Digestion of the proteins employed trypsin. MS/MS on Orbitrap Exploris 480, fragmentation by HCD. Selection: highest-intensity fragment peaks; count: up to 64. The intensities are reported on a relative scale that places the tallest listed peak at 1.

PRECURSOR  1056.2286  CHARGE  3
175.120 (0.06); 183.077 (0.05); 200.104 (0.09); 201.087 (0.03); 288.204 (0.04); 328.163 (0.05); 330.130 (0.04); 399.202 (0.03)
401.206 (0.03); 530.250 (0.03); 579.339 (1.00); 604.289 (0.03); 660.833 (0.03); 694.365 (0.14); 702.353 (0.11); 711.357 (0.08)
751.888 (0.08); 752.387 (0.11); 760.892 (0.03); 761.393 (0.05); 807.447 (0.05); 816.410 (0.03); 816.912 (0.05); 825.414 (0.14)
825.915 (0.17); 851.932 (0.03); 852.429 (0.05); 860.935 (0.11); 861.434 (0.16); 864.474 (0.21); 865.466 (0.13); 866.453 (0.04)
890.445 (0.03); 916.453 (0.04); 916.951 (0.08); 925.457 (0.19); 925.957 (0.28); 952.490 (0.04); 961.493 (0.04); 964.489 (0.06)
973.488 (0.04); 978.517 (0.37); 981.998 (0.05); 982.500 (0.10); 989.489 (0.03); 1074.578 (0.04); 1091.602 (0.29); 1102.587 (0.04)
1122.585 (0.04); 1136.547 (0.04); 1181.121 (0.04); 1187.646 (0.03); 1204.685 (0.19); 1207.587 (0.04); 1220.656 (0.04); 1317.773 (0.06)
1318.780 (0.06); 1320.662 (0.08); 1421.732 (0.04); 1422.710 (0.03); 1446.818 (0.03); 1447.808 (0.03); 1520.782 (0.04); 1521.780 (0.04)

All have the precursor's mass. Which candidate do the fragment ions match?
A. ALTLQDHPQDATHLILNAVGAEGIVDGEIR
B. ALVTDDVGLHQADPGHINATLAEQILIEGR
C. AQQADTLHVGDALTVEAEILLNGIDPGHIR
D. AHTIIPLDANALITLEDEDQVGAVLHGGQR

C, that is, AQQADTLHVGDALTVEAEILLNGIDPGHIR. For the b and y ions, the match counts are 3 for A, 1 for B, 27 for C and 1 for D.

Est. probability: 0.99
Fragment annotation: y1 175.120, b2-NH3 183.077, b2 200.104, internal EA 201.087, y2 288.204, b3 328.163, internal EAE 330.130, b4 399.202, internal ADTL 401.206, y5 579.339, b12++ 604.289, b13++ 660.833, y6 694.365, b14-H2O++ 702.353, b14++ 711.357, b15-H2O++ 751.888, b15-H2O++ M+1 752.387, b15++ 760.892, b15++ M+1 761.393, y7 807.447, b16-H2O++ 816.410, b16-H2O++ M+1 816.912, b16++ 825.414, b16++ M+1 825.915, b17-H2O++ 851.932, b17-H2O++ M+1 852.429, b17++ 860.935, b17++ M+1 861.434, y8 864.474, b18-H2O++ 916.453, b18-H2O++ M+1 916.951, b18++ 925.457, b18++ M+1 925.957, y9-NH3 961.493, b9 964.489, b19-NH3++ 973.488, y9 978.517, b19++ 981.998, b19++ M+1 982.500, y10-NH3 1074.578, y10 1091.602, b11 1136.547, y11 1204.685, b12 1207.587, y12 1317.773, y12 M+1 1318.780, b13 1320.662, y13 1446.818, b15 1520.782, b15 M+1 1521.780